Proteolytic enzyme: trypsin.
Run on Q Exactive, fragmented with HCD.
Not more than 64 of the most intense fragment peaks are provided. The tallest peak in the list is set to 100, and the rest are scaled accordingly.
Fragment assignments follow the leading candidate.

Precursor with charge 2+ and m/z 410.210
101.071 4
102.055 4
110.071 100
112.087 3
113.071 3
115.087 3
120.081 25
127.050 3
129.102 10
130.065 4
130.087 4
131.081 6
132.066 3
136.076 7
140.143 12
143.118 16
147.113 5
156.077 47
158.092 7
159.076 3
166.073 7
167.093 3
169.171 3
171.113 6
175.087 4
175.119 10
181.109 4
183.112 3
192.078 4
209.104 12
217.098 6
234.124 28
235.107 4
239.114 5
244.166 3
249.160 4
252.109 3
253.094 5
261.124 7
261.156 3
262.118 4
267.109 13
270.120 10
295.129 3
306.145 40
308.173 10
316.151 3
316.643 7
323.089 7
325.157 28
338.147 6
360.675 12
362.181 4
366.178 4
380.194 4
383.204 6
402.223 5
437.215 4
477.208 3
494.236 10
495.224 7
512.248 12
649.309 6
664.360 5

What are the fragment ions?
{"y1": 156.08, "y2": 270.12, "y3": 383.20, "y4": 512.25, "y5": 649.31, "y5²⁺": 325.16, "y6²⁺": 360.68, "b2": 171.11, "b3": 308.17, "b4": 437.22, "y2-H2O": 252.11, "y2-NH3": 253.09, "y3-NH3": 366.18, "y4-H2O": 494.24, "y4-NH3": 495.22, "y5-H2O²⁺": 316.15, "y5-NH3²⁺": 316.64, "a2": 143.12, "internal AH-CO": 181.11, "internal AH": 209.10, "internal HE-CO": 239.11, "internal HE": 267.11, "internal AHE": 338.15, "internal HEI-H2O": 362.18, "internal HEI": 380.19, "immonium E": 102.06, "immonium H": 110.07}

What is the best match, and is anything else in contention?
VAHEINH
Assignment confidence: 0.99

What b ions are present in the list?
b2, b3 and b4.